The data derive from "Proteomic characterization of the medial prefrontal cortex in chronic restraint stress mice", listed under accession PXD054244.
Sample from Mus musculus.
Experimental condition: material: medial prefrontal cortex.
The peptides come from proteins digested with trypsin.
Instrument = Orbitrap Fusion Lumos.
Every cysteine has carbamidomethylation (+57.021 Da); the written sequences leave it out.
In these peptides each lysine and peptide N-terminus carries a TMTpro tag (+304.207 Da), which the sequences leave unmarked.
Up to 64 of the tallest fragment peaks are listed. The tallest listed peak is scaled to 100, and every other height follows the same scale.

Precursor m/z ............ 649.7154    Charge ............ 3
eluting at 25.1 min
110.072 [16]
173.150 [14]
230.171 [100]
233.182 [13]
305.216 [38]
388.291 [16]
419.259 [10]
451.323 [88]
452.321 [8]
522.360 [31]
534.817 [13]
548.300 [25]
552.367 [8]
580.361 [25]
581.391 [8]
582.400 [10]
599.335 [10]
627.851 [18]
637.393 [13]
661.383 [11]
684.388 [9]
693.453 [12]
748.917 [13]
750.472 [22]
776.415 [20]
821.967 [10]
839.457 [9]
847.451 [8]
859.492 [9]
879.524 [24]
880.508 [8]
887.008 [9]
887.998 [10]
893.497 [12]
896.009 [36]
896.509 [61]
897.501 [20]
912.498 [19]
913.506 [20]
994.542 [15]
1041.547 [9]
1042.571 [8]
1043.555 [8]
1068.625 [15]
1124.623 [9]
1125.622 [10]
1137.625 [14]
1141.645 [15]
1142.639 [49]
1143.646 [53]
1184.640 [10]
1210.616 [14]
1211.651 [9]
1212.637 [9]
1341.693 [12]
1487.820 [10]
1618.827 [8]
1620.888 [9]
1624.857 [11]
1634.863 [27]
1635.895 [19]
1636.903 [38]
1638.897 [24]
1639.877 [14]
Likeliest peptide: KSEDEGIEK
Confidence in the match: 0.70
Competing matches: KSEDEGLEK 0.25
Observed mass: 1946.124 Da
Peak labels (best match): {"y1": 451.323, "intact tag": 305.216, "y2": 580.361, "y5": 879.524, "y4": 750.472, "b6(2+)": 627.851, "b4": 1068.625, "y6": 994.542, "y8": 1210.616, "b4(2+)": 534.817, "b8(2+)": 748.917, "y3": 693.453, "b5(2+)": 599.335, "b7(2+)": 684.388}